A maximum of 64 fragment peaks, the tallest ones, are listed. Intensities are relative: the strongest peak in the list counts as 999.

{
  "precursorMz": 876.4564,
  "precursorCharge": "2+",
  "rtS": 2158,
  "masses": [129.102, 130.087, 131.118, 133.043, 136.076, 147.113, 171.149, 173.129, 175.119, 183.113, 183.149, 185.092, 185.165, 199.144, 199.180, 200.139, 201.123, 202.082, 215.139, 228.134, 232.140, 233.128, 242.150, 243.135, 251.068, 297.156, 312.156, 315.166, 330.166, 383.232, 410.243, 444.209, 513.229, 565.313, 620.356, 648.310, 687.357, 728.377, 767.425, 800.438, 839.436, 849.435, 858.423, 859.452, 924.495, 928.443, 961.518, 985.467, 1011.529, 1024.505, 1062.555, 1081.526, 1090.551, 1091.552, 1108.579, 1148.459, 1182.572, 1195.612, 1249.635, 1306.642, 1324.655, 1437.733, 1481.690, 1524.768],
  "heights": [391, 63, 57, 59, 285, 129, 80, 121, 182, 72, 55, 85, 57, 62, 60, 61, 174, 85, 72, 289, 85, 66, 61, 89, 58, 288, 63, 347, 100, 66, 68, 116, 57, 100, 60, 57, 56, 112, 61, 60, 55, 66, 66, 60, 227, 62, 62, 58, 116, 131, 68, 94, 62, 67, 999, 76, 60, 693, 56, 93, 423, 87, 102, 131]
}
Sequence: INSLESPSPVYSFVGR
Probability: 90%
Molecular formula: C79H122N20O25
Monoisotopic mass: 1750.8890 Da
Explained intensity: 68%
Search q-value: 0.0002
Stretches of unproven order: I1-N2, P9-V10, S12-V14
Marked peaks:
y10	1108.579
y11	1195.612
y12	1324.655
b3	315.166
b2	228.134
b3-H2O	297.156
imm(Y)	136.076
y8	924.495
y1	175.119
int. SL	201.123
y14	1524.768
int. SL-CO	173.129
int. NSLE	444.209
y9	1011.529
y6	728.377
int. SLE	330.166
y5	565.313
y12-H2O	1306.642
int. LE	243.135
y13	1437.733
int. SP	185.092
y2	232.140
int. NS	202.082
int. LE-CO	215.139
int. SL-H2O	183.113
b4-H2O	410.243
y10-NH3	1091.552
int. SLE-H2O	312.156
a2	200.139

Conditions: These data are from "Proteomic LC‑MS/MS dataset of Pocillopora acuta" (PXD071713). Derived from Pocillopora acuta. The sample: material: whole larvae (pool of 10); time: stage 4 settler. Proteins were subjected to digestion with trypsin. Recorded with HCD fragmentation (instrument: Q Exactive HF).